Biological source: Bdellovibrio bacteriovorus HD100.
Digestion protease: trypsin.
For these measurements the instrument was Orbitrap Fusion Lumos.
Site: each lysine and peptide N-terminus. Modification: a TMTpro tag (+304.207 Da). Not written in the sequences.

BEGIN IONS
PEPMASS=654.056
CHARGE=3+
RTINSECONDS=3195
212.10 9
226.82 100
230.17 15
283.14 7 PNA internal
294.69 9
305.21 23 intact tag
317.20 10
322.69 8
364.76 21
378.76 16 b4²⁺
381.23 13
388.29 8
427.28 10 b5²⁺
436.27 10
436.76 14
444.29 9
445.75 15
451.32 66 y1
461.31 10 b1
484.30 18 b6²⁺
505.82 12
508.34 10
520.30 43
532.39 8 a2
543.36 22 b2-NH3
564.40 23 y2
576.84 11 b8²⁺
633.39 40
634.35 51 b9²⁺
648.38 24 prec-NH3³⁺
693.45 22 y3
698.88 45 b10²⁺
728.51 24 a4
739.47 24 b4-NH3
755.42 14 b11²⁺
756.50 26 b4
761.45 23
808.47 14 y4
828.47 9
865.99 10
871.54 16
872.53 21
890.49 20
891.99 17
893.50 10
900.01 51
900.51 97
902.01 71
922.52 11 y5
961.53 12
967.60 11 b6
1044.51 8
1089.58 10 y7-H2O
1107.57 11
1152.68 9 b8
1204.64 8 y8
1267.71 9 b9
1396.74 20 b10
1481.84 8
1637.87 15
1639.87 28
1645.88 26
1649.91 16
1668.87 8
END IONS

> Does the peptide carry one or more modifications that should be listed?
No, none to report.

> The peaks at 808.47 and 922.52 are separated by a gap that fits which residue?
The gap equals 114.05 and corresponds to asparagine (N), which has a residue mass of 114.04.

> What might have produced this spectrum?
RVPVPNANDEIK (99%)

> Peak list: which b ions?
b1, b4, b5, b6, b8, b9, b10 and b11.

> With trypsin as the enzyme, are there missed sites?
1: after R1.

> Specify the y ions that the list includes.
y1, y2, y3, y4, y5 and y8.